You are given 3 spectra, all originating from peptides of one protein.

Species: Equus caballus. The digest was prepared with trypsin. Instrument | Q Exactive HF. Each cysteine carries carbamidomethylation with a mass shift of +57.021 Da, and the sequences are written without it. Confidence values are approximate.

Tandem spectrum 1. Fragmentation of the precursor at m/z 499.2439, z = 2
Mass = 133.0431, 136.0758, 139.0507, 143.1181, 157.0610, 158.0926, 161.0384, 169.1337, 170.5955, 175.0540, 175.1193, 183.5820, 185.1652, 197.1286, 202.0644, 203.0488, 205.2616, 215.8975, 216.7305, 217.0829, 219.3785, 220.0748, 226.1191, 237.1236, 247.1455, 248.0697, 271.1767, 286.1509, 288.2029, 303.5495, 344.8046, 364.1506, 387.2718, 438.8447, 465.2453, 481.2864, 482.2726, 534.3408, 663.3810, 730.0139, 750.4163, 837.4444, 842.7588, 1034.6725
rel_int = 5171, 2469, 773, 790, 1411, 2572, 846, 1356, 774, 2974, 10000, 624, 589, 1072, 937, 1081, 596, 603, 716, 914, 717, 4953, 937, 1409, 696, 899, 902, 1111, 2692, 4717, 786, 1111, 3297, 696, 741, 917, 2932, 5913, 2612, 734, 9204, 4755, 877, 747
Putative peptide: CSSEFVIR
Match confidence: secure, 99%
What each peak is: 133.0431 is a1, 158.0926 is y1-NH3, 175.1193 is y1, 217.0829 is int. SE, 220.0748 is a2, 247.1455 is int. FV, 248.0697 is b2, 271.1767 is y2-NH3, 288.2029 is y2, 364.1506 is int. SEF, 387.2718 is y3, 534.3408 is y4, 663.3810 is y5, 750.4163 is y6, 837.4444 is y7

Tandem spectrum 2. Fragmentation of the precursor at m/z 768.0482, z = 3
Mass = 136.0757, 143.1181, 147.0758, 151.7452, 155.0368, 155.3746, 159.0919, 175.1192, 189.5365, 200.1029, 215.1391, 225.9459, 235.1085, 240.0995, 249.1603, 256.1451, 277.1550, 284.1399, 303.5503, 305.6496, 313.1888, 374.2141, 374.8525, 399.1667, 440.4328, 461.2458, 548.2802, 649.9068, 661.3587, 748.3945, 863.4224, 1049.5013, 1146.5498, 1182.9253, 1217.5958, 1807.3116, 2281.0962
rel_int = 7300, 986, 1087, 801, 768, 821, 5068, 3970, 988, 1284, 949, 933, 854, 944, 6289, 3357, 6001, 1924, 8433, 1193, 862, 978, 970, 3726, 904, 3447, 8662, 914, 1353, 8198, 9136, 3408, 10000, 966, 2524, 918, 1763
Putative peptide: LYITTCSFVAPWN(deam)SLSSAQR
Match confidence: secure, 99%
What each peak is: 136.0757 is imm Y, 159.0919 is imm W, 175.1192 is y1, 200.1029 is int. AQ, 215.1391 is int. IT, 235.1085 is int. SF, 249.1603 is a2, 256.1451 is int. PW-CO, 277.1550 is b2, 284.1399 is int. PW, 374.2141 is y3, 399.1667 is int. PWN(deam), 461.2458 is y4, 548.2802 is y5, 661.3587 is y6, 748.3945 is y7, 863.4224 is y8, 1049.5013 is y9, 1146.5498 is y10, 1217.5958 is y11

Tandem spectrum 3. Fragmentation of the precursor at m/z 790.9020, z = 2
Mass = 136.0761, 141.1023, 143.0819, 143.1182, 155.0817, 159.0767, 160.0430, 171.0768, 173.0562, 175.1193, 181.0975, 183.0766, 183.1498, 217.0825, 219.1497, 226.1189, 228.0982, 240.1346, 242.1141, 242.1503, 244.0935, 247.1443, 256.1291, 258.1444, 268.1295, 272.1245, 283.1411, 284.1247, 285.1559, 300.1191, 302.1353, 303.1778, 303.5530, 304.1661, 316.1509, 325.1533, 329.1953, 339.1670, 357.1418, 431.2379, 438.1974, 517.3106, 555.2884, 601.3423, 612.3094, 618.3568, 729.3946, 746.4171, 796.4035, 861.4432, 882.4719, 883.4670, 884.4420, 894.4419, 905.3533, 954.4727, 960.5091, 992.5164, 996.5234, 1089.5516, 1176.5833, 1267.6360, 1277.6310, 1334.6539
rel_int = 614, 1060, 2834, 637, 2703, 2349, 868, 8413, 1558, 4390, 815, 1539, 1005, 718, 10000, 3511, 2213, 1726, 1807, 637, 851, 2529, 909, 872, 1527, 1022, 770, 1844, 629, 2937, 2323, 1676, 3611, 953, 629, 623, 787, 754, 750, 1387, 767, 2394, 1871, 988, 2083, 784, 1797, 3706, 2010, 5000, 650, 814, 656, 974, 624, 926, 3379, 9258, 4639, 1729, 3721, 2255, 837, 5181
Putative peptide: FVGTSEVN(deam)QTTLQR
Match confidence: secure, 98%
What each peak is: 175.1193 is y1, 219.1497 is a2, 240.1346 is int. VGT-H2O, 247.1443 is b2, 258.1444 is int. VGT, 303.1778 is y2, 304.1661 is b3, 316.1509 is int. SEV, 517.3106 is y4, 618.3568 is y5, 729.3946 is y6-NH3, 746.4171 is y6, 861.4432 is y7, 960.5091 is y8, 1089.5516 is y9, 1176.5833 is y10, 1277.6310 is y11, 1334.6539 is y12

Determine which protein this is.
Metalloproteinase inhibitor 1 (TIMP1, O02722).

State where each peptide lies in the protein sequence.
CSSEFVIR (36-43), FVGTSEVNQTTLQR (46-59), LYITTCSFVAPWNSLSSAQR (117-136).

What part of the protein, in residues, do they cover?
In residues: 42 of 207, or 20%.